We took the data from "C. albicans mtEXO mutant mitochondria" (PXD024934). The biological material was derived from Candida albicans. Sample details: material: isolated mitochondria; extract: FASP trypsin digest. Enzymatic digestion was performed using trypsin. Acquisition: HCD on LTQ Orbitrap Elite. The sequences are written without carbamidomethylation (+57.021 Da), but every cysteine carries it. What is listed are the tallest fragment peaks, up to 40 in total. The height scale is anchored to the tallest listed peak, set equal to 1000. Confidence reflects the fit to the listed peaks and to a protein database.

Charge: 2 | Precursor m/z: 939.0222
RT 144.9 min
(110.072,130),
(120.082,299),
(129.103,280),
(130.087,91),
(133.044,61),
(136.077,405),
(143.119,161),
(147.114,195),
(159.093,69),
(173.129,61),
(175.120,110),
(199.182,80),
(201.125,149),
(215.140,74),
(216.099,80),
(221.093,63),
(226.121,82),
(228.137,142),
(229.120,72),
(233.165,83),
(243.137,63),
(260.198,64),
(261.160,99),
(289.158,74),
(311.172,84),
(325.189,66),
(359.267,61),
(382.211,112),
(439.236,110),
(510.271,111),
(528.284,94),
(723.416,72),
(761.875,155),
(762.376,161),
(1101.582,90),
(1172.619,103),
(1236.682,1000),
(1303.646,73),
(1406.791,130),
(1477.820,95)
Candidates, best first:
1) GASLAAGIPYTAAFLAINR (prob. 90%)
PTMs: none
Calculated mass: 1876.0207 Da
Mass error: +4.9 ppm
Matched intensity: 57%
Source protein: acetyl-CoA C-acyltransferase (POT1, A0A1D8PRL6)
Taxon: Candida albicans
Neutral mass: 1876.030 Da
Residues the ladder does not order: G1-S3, L4-A5, P9-I17
Ion assignments: 120.082 -> Imm-F, 136.077 -> Imm-Y, 173.129 -> internal SL-CO, 175.120 -> y1, 201.125 -> internal SL, 216.099 -> b3, 228.137 -> internal IN, 233.165 -> internal FL-CO, 261.160 -> internal FL, 289.158 -> y2, 311.172 -> b4-H2O, 382.211 -> b5-H2O, 510.271 -> b7-H2O, 528.284 -> b7, 1236.682 -> y11, 1406.791 -> y13, 1477.820 -> y14